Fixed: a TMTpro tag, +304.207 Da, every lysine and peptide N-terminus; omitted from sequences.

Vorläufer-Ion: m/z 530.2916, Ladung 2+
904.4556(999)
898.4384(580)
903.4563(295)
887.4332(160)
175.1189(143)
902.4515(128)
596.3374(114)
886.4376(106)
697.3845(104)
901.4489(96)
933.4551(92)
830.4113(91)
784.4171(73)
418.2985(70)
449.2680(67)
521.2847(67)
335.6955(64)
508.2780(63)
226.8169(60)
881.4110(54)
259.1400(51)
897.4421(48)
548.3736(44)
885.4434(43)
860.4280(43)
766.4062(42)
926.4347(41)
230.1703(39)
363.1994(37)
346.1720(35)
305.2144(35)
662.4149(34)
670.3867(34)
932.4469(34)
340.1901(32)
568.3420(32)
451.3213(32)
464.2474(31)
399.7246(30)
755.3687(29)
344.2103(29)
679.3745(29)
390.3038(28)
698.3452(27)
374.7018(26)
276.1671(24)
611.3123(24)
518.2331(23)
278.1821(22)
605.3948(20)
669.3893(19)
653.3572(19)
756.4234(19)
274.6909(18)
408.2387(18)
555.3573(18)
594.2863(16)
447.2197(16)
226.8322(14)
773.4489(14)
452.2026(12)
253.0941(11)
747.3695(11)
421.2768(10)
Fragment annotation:
y1+ 175.1189
y2+ 276.1671
y3+ 363.1994
y4+ 464.2474
y5+ 611.3123
y6+ 698.3452
b2+ 449.2680
b3+ 596.3374
b4+ 697.3845
b5+ 784.4171
y2-NH3+ 259.1400
y3-NH3+ 346.1720
y4-NH3+ 447.2197
y5-NH3+ 594.2863
b4-H2O+ 679.3745
b5-H2O+ 766.4062
a2+ 421.2768
a3+ 568.3420
a4+ 669.3893
a5+ 756.4234
parent-H2O++ 521.2847
intact tag 305.2144
Candidate sequences:
1. GSFTSTR [0.99]
Modified residues: only the fixed ones; Matched intensity: 22%; Backbone bonds with an ion: 6 of 6; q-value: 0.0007; Species: Bdellovibrio bacteriovorus; Order not fixed by the main ion series: none

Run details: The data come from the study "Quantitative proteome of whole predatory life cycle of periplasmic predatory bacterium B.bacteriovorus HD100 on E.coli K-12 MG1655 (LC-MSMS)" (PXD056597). The analysed material came from Bdellovibrio bacteriovorus HD100. Sample details: strain: HD100 and K-12 MG1655; material: cell pellet; genotype: wild type; medium: Ca/HEPES buffer. Proteolytic enzyme: trypsin. Acquisition instrument: Orbitrap Fusion Lumos.